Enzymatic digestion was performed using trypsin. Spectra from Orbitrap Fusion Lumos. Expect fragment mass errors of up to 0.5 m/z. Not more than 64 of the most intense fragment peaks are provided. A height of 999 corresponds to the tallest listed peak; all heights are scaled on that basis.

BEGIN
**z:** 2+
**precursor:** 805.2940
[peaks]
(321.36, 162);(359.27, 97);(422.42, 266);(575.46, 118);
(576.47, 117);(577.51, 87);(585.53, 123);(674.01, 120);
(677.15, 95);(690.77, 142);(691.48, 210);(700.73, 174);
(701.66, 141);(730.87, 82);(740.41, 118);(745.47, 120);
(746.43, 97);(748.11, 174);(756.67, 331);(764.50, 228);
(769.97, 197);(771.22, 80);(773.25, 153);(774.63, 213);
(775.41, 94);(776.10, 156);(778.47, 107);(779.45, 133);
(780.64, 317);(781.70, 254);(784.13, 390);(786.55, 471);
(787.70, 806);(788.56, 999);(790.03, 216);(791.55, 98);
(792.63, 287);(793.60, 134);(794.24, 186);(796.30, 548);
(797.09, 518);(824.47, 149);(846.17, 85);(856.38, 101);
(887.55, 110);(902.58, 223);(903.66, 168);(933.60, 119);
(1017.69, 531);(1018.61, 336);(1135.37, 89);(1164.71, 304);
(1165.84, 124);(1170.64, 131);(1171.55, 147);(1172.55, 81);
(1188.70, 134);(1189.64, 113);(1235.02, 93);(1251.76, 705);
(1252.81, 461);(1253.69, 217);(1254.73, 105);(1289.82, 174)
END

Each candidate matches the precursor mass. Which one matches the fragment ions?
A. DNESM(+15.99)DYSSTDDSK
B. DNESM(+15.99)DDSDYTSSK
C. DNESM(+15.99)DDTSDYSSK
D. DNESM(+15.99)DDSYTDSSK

Candidate B. Matched b and y ions by option: 7 for A, 14 for B, 10 for C and 11 for D.

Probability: 99%
Marked peaks:
m/z 321.36: y3
m/z 359.27: b3
m/z 422.42: y4
m/z 575.46: b5-18
m/z 585.53: y5
m/z 691.48: b6-17
m/z 748.11: y13(2+)
m/z 787.70: y7
m/z 796.30: precursor-18(2+)
m/z 902.58: y8
m/z 1017.69: y9
m/z 1018.61: y9 M+1
m/z 1164.71: y10
m/z 1165.84: y10 M+1
m/z 1170.64: b10-18
m/z 1171.55: b10-17
m/z 1172.55: b10-17 M+1
m/z 1188.70: b10
m/z 1189.64: b10 M+1
m/z 1251.76: y11
m/z 1252.81: y11 M+1